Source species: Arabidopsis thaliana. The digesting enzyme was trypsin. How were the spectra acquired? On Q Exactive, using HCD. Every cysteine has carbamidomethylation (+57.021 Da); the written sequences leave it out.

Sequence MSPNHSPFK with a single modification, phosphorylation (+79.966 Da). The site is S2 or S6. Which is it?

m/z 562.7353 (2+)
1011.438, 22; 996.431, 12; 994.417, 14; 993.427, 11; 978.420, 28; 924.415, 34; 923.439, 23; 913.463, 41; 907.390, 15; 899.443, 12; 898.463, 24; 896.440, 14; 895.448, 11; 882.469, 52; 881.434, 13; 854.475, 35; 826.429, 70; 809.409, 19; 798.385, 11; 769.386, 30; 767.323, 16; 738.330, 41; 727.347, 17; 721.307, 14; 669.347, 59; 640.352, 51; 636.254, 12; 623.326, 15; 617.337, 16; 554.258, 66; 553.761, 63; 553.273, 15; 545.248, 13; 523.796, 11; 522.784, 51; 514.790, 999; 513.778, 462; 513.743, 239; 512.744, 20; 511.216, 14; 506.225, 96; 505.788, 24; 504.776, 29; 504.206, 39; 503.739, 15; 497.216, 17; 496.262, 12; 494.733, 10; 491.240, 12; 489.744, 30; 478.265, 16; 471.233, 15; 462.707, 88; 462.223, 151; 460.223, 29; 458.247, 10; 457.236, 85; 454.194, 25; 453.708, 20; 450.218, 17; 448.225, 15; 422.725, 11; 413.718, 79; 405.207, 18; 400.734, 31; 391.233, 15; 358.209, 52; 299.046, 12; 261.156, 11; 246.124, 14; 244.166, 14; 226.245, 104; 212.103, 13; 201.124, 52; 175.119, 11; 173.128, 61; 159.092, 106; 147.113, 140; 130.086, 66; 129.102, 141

The site that agrees with y7++ at 413.718, y4 at 478.265 and y7 at 826.429 is S2 and not S6. The modification is on S2: MS(ph)PNHSPFK.

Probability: 99%
Ion assignments: 129.102 -> y1-H2O, 130.086 -> y1-NH3, 147.113 -> y1, 299.046 -> b2, 391.233 -> y3, 405.207 -> y7-NH3++, 413.718 -> y7++, 448.225 -> y8-H3PO4++, 478.265 -> y4, 497.216 -> y8++, 513.743 -> prec-H3PO4++, 636.254 -> b6-H3PO4, 809.409 -> y7-NH3, 826.429 -> y7, 895.448 -> y8-H3PO4, 993.427 -> y8